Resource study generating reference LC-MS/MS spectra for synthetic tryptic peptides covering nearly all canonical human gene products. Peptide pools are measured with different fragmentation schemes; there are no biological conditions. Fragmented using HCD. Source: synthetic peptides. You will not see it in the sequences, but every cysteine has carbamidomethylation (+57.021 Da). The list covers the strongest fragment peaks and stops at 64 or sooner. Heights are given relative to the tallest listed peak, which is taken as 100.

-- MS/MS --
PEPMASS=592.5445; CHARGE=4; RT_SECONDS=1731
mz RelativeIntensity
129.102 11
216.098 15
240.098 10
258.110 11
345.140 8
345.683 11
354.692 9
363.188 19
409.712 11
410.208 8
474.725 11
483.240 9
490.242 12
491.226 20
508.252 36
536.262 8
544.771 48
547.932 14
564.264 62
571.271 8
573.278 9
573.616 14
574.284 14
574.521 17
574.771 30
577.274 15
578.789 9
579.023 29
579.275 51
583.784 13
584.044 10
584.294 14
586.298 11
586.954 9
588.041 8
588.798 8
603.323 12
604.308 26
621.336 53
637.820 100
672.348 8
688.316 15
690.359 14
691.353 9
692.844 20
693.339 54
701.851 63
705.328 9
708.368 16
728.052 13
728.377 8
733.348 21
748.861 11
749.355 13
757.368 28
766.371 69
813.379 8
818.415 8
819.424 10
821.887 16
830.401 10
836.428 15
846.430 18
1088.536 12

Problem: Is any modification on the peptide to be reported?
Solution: None to report.

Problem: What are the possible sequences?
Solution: QHELLSQEQSVNQLEEDGKR - 0.99

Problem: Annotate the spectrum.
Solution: 637.82 (y11++) | 766.37 (y13++) | 701.85 (y12++) | 693.34 (y12-NH3++) | 621.34 (b5) | 544.77 (y9++) | 508.25 (b4) | 757.37 (y13-H2O++) | 604.31 (y5) | 733.35 (y6) | 491.23 (b4-NH3) | 692.84 (y12-H2O++) | 846.43 (y7) | 708.37 (b6) | 821.89 (y14-NH3++) | 216.10 (SQ internal) | 836.43 (b7) | 690.36 (b6-H2O) | 490.24 (b4-H2O) | 603.32 (b5-H2O) | 1088.54 (y9) | 258.11 (QE internal) | 345.68 (b6-H2O++) | 586.30 (y5-H2O) | 409.71 (b7-H2O++) | 474.73 (b8-NH3++) | 240.10 (QE-H2O internal) | 830.40 (y14++) | 354.69 (b6++) | 483.24 (b8++) | 588.04 (prec-H2O++++) | 536.26 (y9-NH3++) | 818.42 (b7-H2O) | 345.14 (SQE internal) | 410.21 (b7-NH3++)

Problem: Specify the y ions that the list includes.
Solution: y5, y6, y7, y9, y11, y12, y13 and y14.

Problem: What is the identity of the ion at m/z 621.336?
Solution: m/z 621.336 is assigned as b5, that is, the first 5 residues (QHELL), charge 1+.

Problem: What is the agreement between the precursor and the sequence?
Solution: The computed m/z is 592.5438; the error is therefore +1.1 ppm.

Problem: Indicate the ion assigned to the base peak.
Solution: The ion y11++ accounts for m/z 637.820: the last 11 residues (SVNQLEEDGKR), charge 2+.